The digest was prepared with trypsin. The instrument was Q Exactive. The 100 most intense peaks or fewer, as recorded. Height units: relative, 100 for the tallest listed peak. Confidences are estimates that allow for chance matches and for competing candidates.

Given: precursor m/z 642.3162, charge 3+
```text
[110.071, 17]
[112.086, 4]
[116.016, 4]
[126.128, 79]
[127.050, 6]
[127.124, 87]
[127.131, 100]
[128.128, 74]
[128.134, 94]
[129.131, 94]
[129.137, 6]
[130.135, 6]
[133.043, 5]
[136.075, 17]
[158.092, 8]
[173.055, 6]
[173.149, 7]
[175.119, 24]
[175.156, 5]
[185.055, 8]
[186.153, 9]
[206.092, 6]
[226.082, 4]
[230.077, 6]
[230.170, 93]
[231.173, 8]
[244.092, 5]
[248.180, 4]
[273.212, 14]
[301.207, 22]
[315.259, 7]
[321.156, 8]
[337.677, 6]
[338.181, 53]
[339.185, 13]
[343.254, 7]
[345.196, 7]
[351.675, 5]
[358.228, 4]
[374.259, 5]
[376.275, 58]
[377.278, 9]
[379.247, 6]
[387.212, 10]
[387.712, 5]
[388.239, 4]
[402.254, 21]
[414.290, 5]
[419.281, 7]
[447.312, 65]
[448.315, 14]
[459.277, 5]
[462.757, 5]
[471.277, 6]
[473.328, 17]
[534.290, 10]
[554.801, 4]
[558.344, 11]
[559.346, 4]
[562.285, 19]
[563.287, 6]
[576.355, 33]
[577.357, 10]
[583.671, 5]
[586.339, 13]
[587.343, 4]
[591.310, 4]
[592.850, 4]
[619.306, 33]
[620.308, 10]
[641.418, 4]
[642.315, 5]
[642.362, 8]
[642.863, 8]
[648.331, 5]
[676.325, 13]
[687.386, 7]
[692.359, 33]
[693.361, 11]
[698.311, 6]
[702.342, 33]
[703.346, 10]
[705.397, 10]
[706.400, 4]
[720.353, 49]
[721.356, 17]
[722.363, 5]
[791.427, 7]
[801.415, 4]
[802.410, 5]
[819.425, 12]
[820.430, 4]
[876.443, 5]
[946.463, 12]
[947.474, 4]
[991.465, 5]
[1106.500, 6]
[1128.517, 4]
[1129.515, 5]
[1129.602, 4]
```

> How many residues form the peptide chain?
Its length is 14 residues.

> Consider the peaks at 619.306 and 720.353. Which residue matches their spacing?
gap=101.047; residue=threonine (T); residue mass=101.048

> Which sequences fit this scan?
[+229.1629]-ATC[+57.0215]GTVGDDNEEAK[+229.1629], probability 99%

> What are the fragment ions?
y1 = 376.275 | y2 = 447.312 | y3 = 576.355 | y4 = 705.397 | b1 = 301.207 | b2 = 402.254 | b3 = 562.285 | b4 = 619.306 | b5 = 720.353 | b6 = 819.425 | b7 = 876.443 | b8 = 991.465 | b9 = 1106.500 | y3-H2O = 558.344 | y4-H2O = 687.386 | y5-NH3 = 802.410 | b5-H2O = 702.342 | b6-H2O = 801.415 | a1 = 273.212 | a2 = 374.259 | a3 = 534.290 | a4 = 591.310 | a5 = 692.359 | a6 = 791.427 | precursor^3+ = 642.315 | internal GD = 173.055 | internal NE-H2O = 226.082 | internal DN = 230.077 | internal NE = 244.092 | Imm-C(cam) = 133.043 | cleaved tag = 230.170 | reporter ion = 126.128 | reporter ion = 127.124 | reporter ion = 127.131 | reporter ion = 128.128 | reporter ion = 128.134 | reporter ion = 129.131 | reporter ion = 129.137 | reporter ion = 130.135 | cleaved tag isotope = 231.173 | y1 isotope = 377.278 | y2 isotope = 448.315 | y3-H2O isotope = 559.346 | b3 isotope = 563.287 | y3 isotope = 577.357 | b4 isotope = 620.308 | a5 isotope = 693.361 | b5-H2O isotope = 703.346 | y4 isotope = 706.400 | b5 isotope = 721.356 | b5 2nd isotope = 722.363 | b6 isotope = 820.430

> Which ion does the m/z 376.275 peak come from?
m/z 376.275 = y1; the last residue (K), charge 1+.

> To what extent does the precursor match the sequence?
m/z (calc) = 642.3156; error = +0.9 ppm.

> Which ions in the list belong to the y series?
y1, y2, y3 and y4.

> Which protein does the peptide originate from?
Coilin (COIL, P38432), residues 168 to 181.